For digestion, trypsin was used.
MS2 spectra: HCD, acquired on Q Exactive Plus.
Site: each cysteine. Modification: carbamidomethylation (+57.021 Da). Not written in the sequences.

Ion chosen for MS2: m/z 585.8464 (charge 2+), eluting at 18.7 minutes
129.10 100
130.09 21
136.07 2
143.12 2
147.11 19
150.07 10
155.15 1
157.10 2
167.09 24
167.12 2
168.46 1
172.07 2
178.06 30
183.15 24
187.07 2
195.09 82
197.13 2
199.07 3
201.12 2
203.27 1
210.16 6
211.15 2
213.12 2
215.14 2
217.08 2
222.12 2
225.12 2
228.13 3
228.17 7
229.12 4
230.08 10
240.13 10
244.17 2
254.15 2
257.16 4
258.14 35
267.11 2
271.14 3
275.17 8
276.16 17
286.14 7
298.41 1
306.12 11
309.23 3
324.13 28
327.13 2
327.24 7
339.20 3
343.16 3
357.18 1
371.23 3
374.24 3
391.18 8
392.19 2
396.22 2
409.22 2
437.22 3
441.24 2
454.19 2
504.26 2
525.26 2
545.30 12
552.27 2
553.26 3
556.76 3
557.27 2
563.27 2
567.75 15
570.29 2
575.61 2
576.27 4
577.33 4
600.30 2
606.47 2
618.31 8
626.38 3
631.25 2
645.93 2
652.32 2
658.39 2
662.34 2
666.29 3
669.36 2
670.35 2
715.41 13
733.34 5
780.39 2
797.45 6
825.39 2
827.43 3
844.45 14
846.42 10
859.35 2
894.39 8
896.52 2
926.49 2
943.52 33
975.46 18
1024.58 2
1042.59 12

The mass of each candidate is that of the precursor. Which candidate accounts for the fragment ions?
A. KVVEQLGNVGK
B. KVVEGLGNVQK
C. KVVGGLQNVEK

KVVEGLGNVQK, option B. How many b and y ions does each candidate match? 8 for A, 15 for B and 8 for C.

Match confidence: 0.99
Peak assignments: y1-H2O 129.10, y2-NH3 258.14, y9 943.52, y1-NH3 130.09, y1 147.11, y8 844.45, y7 715.41, y5 545.30, y10 1042.59, y2 275.17, b2 228.17, b3 327.24, int(VEG) 286.14, b2-H2O 210.16, b8 797.45, y2-H2O 257.16, p-NH3^2 577.33, y8-NH3 827.43, int(GLG) 228.13, b6 626.38, y3 374.24, int(GNV) 271.14, b3-H2O 309.23, b10 1024.58, b9 896.52, y9-NH3 926.49, y6 658.39, b2-NH3 211.15
Probable second peptide in the scan: GHELDNLDEK, 2+, precursor 585.28. Ions: b2 195.09, y2 276.16, b3 324.13, y3 391.18, b4 437.22, y4 504.26, y5 618.31, b6 666.29, y7 846.42, b8 894.39, y8 975.46